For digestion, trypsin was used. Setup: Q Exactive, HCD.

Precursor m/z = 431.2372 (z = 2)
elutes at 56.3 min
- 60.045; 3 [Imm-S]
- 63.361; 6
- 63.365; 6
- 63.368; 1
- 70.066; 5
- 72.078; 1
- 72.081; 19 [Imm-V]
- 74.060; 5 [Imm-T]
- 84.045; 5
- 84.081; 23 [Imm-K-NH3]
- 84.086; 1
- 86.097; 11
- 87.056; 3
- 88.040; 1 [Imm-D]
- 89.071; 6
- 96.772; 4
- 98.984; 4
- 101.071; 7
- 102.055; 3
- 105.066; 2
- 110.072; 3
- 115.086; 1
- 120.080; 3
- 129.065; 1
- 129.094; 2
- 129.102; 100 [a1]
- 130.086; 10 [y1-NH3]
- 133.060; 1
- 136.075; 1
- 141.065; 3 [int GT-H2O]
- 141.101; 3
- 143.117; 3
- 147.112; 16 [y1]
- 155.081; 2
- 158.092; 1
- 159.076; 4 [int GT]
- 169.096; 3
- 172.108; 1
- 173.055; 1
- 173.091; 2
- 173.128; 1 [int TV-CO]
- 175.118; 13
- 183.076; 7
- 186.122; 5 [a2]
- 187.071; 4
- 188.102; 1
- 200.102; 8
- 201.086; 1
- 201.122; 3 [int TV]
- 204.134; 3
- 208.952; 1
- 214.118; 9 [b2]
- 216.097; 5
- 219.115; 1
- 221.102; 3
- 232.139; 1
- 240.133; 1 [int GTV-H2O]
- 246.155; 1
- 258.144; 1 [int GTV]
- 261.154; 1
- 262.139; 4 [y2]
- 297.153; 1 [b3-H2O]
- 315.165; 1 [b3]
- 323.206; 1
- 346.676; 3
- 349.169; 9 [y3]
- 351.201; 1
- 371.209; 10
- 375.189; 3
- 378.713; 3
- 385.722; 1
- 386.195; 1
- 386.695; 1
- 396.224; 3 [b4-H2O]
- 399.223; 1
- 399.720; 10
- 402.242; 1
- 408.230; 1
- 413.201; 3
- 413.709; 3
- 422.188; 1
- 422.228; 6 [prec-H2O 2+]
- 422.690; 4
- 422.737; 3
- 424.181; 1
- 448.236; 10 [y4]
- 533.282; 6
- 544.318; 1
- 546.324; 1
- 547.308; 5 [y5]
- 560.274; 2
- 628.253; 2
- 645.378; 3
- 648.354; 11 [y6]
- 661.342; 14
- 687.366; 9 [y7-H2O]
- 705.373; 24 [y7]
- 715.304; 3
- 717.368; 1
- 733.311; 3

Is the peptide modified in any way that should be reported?
Yes. Modification list: carbamidomethylation on the N-terminus.

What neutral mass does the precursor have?
It comes to 860.460 Da, via (m/z − 1.00728) × 2.

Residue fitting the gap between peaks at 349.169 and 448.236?
The gap amounts to 99.067; the matching residue is valine (V) at residue mass 99.068.

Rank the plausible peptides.
[Carbamidomethyl]-VGTVVSDK
How sure: 0.85
Other possibilities: other (0.15)

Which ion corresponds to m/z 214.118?
m/z 214.118 is labelled b2, which refers to the first 2 residues (VG), charge 1+.